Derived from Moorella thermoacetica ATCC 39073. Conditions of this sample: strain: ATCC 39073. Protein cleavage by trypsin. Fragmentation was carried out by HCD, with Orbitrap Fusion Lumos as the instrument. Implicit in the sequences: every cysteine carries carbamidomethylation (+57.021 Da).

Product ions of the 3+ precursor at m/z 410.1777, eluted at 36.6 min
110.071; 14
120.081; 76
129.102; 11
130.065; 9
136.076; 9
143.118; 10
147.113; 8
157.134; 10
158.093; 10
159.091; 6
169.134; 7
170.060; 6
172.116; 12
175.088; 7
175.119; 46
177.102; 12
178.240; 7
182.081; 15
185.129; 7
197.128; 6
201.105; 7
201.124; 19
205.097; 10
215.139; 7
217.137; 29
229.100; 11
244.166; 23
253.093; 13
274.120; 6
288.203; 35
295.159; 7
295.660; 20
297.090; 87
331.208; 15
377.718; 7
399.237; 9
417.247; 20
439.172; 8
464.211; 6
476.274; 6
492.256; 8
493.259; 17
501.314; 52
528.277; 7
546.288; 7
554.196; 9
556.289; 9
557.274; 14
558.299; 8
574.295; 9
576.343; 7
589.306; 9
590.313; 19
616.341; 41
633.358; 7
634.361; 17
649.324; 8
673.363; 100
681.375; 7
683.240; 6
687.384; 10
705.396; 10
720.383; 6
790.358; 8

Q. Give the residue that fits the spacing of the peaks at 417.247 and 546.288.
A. Measured gap 129.041 versus residue mass 129.043: a match to glutamate (E).

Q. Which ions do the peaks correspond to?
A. {"y1": 175.119, "y2": 288.203, "y3": 417.247, "y4": 546.288, "y6": 790.358, "y7++": 464.211, "b3": 439.172, "b4": 554.196, "b5": 683.240, "y1-NH3": 158.093, "y3-H2O": 399.237, "y4-H2O": 528.277, "a2": 274.120, "imm(H)": 110.071, "imm(W)": 159.091}

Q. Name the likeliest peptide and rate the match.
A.
* DWHDEEELR: 99%

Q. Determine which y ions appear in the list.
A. y1, y2, y3, y4, y6 and y7.

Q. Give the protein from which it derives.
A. Citrate synthase (Moth_1122, Q2RJF3), residues 295 to 303; the same sequence is also encoded elsewhere (other genes: 3).

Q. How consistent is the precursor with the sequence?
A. Since the calculated m/z is 410.1792, the error works out to -3.5 ppm.